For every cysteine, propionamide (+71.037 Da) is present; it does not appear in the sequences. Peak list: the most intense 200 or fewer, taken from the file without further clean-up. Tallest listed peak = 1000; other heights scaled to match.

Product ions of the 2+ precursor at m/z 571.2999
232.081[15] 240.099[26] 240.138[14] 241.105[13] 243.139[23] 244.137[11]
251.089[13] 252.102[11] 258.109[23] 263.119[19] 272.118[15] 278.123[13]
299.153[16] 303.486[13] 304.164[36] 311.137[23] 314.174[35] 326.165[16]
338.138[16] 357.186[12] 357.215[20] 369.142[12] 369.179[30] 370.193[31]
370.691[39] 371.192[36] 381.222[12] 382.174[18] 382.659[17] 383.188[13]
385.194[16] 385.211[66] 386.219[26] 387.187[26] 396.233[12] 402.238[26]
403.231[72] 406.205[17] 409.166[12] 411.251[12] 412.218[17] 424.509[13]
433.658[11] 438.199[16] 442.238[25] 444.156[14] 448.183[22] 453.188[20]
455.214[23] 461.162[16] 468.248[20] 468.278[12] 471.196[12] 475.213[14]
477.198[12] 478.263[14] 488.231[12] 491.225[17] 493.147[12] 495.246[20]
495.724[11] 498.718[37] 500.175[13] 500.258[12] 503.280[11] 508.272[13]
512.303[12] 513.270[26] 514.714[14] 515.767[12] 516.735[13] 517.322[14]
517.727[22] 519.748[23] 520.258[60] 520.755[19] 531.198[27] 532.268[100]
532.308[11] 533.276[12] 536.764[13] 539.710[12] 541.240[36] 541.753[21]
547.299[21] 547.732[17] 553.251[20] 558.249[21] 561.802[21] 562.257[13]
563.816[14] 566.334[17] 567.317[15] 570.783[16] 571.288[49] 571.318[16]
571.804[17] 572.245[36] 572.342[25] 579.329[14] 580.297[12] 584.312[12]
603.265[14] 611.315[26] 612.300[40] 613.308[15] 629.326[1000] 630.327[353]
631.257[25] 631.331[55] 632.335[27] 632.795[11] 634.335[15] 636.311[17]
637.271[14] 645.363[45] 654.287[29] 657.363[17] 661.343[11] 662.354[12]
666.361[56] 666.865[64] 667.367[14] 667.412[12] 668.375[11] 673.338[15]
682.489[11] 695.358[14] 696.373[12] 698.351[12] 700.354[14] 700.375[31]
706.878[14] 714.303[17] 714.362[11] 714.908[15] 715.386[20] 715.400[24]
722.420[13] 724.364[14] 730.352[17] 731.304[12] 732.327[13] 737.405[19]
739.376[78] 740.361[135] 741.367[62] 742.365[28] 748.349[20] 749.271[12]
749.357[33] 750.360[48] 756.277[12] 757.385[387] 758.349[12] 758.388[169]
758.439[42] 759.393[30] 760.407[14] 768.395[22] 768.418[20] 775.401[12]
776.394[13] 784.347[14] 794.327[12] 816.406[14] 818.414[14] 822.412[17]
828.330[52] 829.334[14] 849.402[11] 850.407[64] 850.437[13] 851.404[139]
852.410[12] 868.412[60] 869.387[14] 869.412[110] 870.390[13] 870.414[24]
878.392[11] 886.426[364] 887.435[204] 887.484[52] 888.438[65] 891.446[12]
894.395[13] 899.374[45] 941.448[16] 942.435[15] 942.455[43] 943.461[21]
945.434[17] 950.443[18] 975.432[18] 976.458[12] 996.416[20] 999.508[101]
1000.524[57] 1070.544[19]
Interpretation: AALEQPEVER (99%)
Mods: none | Molecular formula: C48H80N14O18 | Monoisotopic mass: 1140.5775 Da | Error: +6.8 ppm | Bonds covered: 8 of 9 | Protein: Microtubule-associated protein 2 (MAP2, P11137) | Position in protein: 1312-1321 | Taxon: Homo sapiens | Measured neutral mass: 1140.585 Da | Peptide ends: one end was not made by the enzyme | Stretches of unproven order: E9-R10
Fragment ions: y5 (629.326) | y6 (757.385) | y7 (886.426) | y5+i (630.327) | y7+i (887.435) | y6+i (758.388) | y6-17 (740.361) | y7-17 (869.412) | y8 (999.508) | y4 (532.268) | b7 (739.376) | y3 (403.231) | b4 (385.211) | y7+2i (888.438) | y6-17+i (741.367) | y7-18 (868.412) | y5+2i (631.331) | y5-17 (612.300) | internal LEQ (371.192) | y2 (304.164) | internal ALE (314.174) | y6-18(2+) (370.193) | y6+2i (759.393) | y6-17+2i (742.365) | y5+3i (632.335) | b5 (513.270) | y5-18 (611.315) | internal EQ-18 (240.099) | y7-17+i (870.414) | internal EQ (258.109) | internal PEVE (455.214) | a4 (357.215) | internal LEQP (468.248) | y9 (1070.544) | b9-17 (950.443) | y5-17+i (613.308) | y8(2+) (500.258)

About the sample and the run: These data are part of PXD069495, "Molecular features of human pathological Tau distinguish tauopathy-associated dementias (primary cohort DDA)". The sample analysed here came from Homo sapiens. Protein cleavage by trypsin. Instrument | timsTOF Pro.